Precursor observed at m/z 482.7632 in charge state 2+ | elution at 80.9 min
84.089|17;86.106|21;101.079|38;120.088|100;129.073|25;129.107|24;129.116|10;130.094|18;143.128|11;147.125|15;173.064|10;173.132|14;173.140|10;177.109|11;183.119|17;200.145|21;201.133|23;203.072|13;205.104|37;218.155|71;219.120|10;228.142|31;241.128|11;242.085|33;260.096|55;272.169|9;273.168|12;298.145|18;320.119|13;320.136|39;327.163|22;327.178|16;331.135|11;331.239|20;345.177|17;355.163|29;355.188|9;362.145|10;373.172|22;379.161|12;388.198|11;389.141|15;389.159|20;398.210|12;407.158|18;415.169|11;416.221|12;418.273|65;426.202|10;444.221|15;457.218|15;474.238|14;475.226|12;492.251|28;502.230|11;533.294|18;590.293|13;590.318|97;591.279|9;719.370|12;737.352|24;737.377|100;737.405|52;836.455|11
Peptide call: GAVFGDSLAK
Probability: 99%
Modified residues: none
Elemental formula: C43H69N11O14
Calculated monoisotopic mass: 963.5025 Da
Precursor mass error: +9.6 ppm
Cleavages seen: 7 of 9
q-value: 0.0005
Observed mass: 963.512 Da
Labelled peaks:
- y2, 218.155
- y3, 331.239
- y4, 418.273
- y5, 533.294
- y6, 590.318
- y7, 737.377
- y8, 836.455
- y7-H2O, 719.370
- prec-NH3²⁺, 474.238
- internal-GDSL, 373.172
- internal-FGDS, 407.158

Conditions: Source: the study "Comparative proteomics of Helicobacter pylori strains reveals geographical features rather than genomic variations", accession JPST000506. The sample: organism: Helicobacter pylori. Digestion: trypsin.